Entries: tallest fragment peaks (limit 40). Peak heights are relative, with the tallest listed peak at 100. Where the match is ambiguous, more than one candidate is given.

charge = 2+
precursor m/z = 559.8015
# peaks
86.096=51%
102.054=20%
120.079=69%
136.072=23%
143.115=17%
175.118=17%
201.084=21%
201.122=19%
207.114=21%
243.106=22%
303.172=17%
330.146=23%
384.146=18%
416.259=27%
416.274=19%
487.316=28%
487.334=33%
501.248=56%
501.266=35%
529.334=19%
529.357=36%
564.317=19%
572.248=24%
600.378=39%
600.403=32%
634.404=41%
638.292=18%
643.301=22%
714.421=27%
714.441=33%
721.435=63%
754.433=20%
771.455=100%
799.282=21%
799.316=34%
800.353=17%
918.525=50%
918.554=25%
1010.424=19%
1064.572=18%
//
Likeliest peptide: EAFGNALLQR - near certain
PTMs: none
Elemental formula: C49H79N15O15
Calculated mass: 1117.5880 Da
Mass error: +0.4 ppm
Cleavages seen: 8 of 9
Taxon: Homo sapiens
Observed mass: 1117.588 Da
Order taken from the database: E1-A2
Fragment ions: 86.096: imm L/I | 102.054: a1+ | 120.079: imm F | 175.118: y1+ | 201.084: b2+ | 243.106: internal-GNA | 303.172: y2+ | 330.146: b3-H2O+ | 416.259: y3+ | 529.334: y4+ | 572.248: b6-H2O+ | 600.378: y5+ | 714.421: y6+ | 754.433: y7-NH3+ | 771.455: y7+ | 918.525: y8+

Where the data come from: The sample was obtained from Homo sapiens. Deep proteome profiling of a human induced pluripotent stem cell line by single-shot LC-MS/MS on a two-meter monolithic silica C18 capillary column without prefractionation. there are no experimental groups. Conditions of this sample: strain: 414C2 induced pluripotent stem cell line; material: cells. Protease used: trypsin. Spectra were acquired on TripleTOF 5600.